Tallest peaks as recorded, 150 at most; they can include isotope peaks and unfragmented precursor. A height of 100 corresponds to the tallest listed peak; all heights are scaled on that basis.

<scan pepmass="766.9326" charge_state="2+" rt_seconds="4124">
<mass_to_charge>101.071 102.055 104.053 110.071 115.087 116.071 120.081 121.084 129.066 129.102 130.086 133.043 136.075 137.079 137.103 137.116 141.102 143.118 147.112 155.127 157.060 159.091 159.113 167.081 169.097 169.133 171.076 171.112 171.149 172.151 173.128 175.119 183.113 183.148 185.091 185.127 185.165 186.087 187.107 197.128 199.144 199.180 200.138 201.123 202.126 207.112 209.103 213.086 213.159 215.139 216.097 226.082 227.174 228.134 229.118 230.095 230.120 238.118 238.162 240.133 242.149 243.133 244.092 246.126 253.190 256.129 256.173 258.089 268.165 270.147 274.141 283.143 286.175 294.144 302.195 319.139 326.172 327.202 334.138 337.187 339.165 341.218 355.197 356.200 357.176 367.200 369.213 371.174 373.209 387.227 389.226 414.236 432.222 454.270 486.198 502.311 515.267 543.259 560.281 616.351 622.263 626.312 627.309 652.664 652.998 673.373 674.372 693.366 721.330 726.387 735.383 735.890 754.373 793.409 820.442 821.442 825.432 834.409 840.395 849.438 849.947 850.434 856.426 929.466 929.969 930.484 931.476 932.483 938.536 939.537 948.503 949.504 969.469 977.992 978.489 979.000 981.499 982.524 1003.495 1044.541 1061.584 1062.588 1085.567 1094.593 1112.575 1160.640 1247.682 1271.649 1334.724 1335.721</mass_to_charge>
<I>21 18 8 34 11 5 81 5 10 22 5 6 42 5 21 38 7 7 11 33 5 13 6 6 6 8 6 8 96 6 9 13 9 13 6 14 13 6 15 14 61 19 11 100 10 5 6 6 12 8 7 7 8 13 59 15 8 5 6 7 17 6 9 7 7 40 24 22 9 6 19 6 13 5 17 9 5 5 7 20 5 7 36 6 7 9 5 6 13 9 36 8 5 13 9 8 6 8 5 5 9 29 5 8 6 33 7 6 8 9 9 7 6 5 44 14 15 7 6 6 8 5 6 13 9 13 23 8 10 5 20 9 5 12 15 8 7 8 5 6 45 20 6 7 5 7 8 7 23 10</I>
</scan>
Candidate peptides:
* VVSSVLQFGNISFK(+8) 99%
Elemental formula: C65[13C]6H113N15[15N]2O20; Monoisotopic mass: 1531.8490 Da; Mass error: +1.1 ppm; Bonds covered: 12 of 13; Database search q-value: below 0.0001; Taxon: Homo sapiens; Residues the ladder does not order: none
Labelled peaks:
101.071	Imm-Q
120.081	Imm-F
121.084	Imm-F M+1
137.116	y1-H2O+
155.127	y1+
171.149	a2+
172.151	a2+ M+1
199.144	b2+
256.129	int. VSS-H2O
268.165	b3-H2O+
274.141	int. VSS
286.175	b3+
302.195	y2+
319.139	int. FGN
341.218	int. VLQ
355.197	b4-H2O+
356.200	b4-H2O+ M+1
373.209	b4+
389.226	y3+
432.222	int. FGNI
454.270	b5-H2O+
502.311	y4+
616.351	y5+
673.373	y6+
674.372	y6+ M+1
820.442	y7+
821.442	y7+ M+1
930.484	y8-H2O+
931.476	y8-NH3+
932.483	y8-NH3+ M+1
948.503	y8+
949.504	y8+ M+1
1061.584	y9+
1062.588	y9+ M+1
1160.640	y10+
1247.682	y11+
1334.724	y12+
1335.721	y12+ M+1

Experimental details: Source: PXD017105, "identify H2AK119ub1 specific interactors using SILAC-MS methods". The sample was taken from Homo sapiens. Experimental condition: strain: HEK293T; material: nuclear extract pull-down; extract: mononucleosome pull-down, in-gel digest; bait: H2AK119ub1 mononucleosome and unmodified H2A mononucleosome mixed. Digested with trypsin. The fragmentation method was HCD, and the measurements were made on Q Exactive.